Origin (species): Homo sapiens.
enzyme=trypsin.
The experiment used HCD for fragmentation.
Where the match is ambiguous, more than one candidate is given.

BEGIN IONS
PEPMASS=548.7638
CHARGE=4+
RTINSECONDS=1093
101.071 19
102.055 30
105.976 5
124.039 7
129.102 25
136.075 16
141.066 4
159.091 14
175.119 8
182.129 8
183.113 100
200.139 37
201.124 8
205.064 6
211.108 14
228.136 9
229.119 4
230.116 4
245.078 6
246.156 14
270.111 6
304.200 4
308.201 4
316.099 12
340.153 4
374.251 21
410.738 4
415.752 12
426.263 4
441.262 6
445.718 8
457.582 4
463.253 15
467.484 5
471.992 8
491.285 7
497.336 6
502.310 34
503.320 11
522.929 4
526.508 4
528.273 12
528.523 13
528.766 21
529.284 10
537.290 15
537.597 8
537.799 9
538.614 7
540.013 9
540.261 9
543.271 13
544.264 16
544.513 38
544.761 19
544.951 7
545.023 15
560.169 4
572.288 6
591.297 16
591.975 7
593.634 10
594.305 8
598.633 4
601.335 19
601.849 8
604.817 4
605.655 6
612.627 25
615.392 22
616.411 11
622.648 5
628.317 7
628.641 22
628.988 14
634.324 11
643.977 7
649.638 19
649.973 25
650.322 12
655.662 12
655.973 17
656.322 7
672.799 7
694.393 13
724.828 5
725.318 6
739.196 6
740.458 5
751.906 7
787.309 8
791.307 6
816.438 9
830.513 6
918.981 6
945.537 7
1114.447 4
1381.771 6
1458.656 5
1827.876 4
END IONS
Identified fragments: [(175.119, "y1 +R"), (246.156, "y2 +A"), (374.251, "y3 +K"), (502.310, "y4 +Q"), (615.392, "y5 +L"), (308.201, "y5++"), (537.290, "y9++"), (601.335, "y10++ +K"), (463.253, "y11+++ +W"), (612.627, "y15+++"), (228.136, "b2 +QV"), (649.638, "b16+++"), (211.108, "b2-NH3"), (340.153, "b3-NH3"), (101.071, "a1"), (200.139, "a2"), (544.264, "precursor-H2O++++"), (544.513, "precursor-NH3++++"), (102.055, "imm(E)"), (159.091, "imm(W)"), (544.761, "precursor-NH3++++ 13C"), (649.973, "b16+++ 13C")]
Sequence: QVEGM(+15.99)EDWKQDSQLQKAR [0.99]
Molecular formula: C91H146N28O33S; Calculated monoisotopic mass: 2191.0328 Da; Error: -3.0 ppm; Share of listed intensity explained: 36%; Bonds covered: 10 of 17; Precursor neutral mass: 2191.026 Da